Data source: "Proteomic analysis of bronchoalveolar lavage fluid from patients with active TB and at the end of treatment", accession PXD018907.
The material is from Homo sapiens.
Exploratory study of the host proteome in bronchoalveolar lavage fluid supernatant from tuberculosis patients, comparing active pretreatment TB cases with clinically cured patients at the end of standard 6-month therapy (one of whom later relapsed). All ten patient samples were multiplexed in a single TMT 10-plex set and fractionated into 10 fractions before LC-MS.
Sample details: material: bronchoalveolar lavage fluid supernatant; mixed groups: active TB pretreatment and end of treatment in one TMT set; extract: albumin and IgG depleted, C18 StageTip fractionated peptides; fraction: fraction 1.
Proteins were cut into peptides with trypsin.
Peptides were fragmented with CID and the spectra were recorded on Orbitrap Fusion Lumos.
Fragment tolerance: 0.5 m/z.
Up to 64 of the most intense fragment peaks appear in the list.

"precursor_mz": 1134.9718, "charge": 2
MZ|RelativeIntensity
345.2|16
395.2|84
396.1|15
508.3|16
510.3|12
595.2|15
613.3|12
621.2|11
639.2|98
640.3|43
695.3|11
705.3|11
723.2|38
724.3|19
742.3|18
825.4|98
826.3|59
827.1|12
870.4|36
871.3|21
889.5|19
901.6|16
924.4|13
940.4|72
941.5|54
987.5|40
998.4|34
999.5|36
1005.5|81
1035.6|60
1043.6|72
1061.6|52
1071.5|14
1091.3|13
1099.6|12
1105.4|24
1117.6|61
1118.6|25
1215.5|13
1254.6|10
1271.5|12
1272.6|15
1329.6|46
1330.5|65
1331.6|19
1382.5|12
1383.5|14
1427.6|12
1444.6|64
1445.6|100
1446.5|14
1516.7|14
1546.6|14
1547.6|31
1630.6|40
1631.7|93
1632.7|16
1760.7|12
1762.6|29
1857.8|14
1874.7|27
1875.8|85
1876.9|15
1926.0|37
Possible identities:
- [+229.1629]-DYSQFQESDDADEDYGR - confident, 99%
PTMs: a TMT 6/10/11-plex tag on the N-terminus
Chemical formula: C92[13C]4H134N23[15N]O40
Calculated mass: 2267.9294 Da
Mass error: -0.1 ppm
From protein: Nuclear ubiquitous casein and cyclin-dependent kinase substrate 1 (NUCKS1, Q9H1E3)
Position in protein: 12-28
Neutral mass: 2267.929 Da
Peak labels:
345.2	b1
395.2	y3
396.1	y3 M+1
508.3	b2
510.3	y4
595.2	b3
621.2	y5-H2O
639.2	y5
640.3	y5 M+1
695.3	a4
705.3	b4-H2O
723.2	b4
724.3	b4 M+1
825.4	y7
826.3	y7 M+1
870.4	b5
871.3	b5 M+1
940.4	y8
941.5	y8 M+1
998.4	b6
1099.6	a7
1271.5	y11
1329.6	b9
1382.5	y12-NH3
1427.6	b10-NH3
1444.6	b10
1546.6	y13
1630.6	b12
1857.8	b14-NH3
1874.7	b14